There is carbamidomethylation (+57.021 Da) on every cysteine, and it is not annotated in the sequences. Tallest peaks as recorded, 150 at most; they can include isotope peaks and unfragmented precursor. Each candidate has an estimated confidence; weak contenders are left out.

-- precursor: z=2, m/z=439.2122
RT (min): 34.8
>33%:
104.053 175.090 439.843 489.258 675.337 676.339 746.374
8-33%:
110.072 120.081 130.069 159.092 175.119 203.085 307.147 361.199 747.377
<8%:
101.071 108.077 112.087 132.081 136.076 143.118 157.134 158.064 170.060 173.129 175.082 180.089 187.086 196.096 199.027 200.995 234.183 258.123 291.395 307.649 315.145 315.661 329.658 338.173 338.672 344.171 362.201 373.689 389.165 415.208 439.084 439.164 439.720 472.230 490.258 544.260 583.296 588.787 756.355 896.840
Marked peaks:
175.12,y1 +R
361.20,y2 +W
489.26,y3 +Q
675.34,y4 +W
338.17,y4^2
746.37,y5 +A
373.69,y5^2
203.09,b2 +MA
389.17,b3 +W
344.17,y2-17
472.23,y3-17
329.66,y4-17^2
175.09,a2
258.12,int. AW
315.15,int. WQ
101.07,imm(Q)
104.05,imm(M)
112.09,imm(R-17)
159.09,imm(W)
338.67,y4^2 iso1
362.20,y2 iso1
490.26,y3 iso1
676.34,y4 iso1
747.38,y5 iso1
Assignment: MAWQWR
Posterior probability: 98%
Competing matches: n/a
PTMs: none
Mass error: +3.8 ppm
Bonds covered: 5 of 5
Source protein: DNA polymerase epsilon catalytic subunit A (POLE, Q07864)
Taxon: Homo sapiens
Measured neutral mass: 876.410 Da

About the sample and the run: The sample under study is from Homo sapiens. Sample conditions: strain: U2OS; material: cells; method: Q Exactive HF; fraction: F6. The digesting enzyme was trypsin. The method of fragmentation was HCD.